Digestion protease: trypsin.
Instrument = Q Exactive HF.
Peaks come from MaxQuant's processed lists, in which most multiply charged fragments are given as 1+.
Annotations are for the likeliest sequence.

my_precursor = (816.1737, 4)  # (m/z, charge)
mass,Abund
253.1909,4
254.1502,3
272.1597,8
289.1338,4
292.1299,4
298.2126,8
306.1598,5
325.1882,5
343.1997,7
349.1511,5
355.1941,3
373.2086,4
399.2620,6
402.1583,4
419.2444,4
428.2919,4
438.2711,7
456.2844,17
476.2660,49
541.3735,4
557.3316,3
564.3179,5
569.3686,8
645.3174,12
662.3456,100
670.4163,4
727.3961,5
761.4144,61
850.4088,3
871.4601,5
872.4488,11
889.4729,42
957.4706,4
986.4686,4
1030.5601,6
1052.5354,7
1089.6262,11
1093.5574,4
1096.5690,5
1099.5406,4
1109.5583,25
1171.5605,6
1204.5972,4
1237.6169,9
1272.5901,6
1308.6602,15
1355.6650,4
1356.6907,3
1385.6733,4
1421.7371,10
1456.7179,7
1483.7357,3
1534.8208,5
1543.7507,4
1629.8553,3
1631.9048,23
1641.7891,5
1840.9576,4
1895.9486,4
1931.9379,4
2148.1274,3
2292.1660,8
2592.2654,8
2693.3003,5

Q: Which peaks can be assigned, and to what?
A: y2+ +MR 306.1598 | y3+ +L 419.2444 | y4+ +G 476.2660 | y5+ +W 662.3456 | y6+ +V 761.4144 | y7+ +Q 889.4729 | y8+ +Y 1052.5354 | y9+ +G 1109.5583 | y10+ +Q 1237.6169 | y11+ +A 1308.6602 | y12+ +L 1421.7371 | y13+ +L 1534.8208 | y18+ 2148.1274 | y20+ +GS 2292.1660 | y23+ +GQD 2592.2654 | y24+ +T 2693.3003 | b3+ +ALI 298.2126 | b4+ +T 399.2620 | b5+ +G 456.2844 | b6+ +I 569.3686 | b7+ +T 670.4163 | b18+ 1840.9576 | y2-NH3+ 289.1338 | y5-NH3+ 645.3174 | y7-NH3+ 872.4488 | b5-H2O+ 438.2711 | b12-H2O+ 1096.5690 | a6+ 541.3735 | internal ITG-H2O 254.1502 | internal ITG 272.1597 | internal YQ 292.1299 | internal QGY 349.1511 | internal TGIT 373.2086

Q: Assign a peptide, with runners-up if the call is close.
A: ALITGITGQDGSYLAEHLLAQGYQVWGLMR (confidence 0.99)

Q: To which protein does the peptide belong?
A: GDP-mannose 4,6-dehydratase (gmd, A0ABY3YSY1), residues 5 to 34.

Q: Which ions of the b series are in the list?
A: b3, b4, b5, b6, b7 and b18.

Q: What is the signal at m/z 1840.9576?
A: At m/z 1840.9576: b18+, corresponding to the first 18 residues (ALITGITGQDGSYLAEHL), charge 1+.

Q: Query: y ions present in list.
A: y2, y3, y4, y5, y6, y7, y8, y9, y10, y11, y12, y13, y18, y20, y23 and y24.